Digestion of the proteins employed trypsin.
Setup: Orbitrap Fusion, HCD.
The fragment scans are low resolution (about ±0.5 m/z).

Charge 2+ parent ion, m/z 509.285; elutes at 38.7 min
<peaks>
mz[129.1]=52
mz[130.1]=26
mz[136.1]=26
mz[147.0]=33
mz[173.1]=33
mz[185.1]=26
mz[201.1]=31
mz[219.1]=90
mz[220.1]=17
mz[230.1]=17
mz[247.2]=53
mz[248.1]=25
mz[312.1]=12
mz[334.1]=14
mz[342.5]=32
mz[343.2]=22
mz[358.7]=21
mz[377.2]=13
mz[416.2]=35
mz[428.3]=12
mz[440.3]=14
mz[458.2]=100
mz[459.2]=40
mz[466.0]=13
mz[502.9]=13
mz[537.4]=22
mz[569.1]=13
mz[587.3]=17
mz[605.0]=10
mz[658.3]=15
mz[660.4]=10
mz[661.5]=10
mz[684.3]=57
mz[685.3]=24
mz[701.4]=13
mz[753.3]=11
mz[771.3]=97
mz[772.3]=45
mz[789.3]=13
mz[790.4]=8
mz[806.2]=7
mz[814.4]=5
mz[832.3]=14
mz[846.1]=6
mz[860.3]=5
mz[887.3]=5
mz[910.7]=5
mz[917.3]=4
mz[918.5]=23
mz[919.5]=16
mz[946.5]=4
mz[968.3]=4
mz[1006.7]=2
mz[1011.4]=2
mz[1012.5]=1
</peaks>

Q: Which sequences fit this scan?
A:
  VFSPEPLTK (confidence 0.99)

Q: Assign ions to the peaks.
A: y1-H2O (129.1); y1 (147.0); a2 (219.1); y2-H2O or y4²⁺ (230.1); b2 (247.2); y2 (248.1); b3 (334.1); y6²⁺ (342.5); y7-H2O²⁺ (377.2); y4-H2O (440.3); y4 (458.2); y4+i (459.2); y5 (587.3); y6 (684.3); y6+i (685.3); y7 (771.3); y7+i (772.3); y8 (918.5); y8+i (919.5)

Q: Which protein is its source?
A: Prenylcysteine oxidase 1 (pcyox1.L, A0A1L8H1E6), residues 404 to 412.

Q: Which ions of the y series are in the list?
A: y1, y2, y4, y5, y6, y7 and y8.

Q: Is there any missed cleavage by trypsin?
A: Missed sites: 0.

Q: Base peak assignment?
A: m/z 458.2 is assigned as y4, that is, the last 4 residues (PLTK), charge 1+.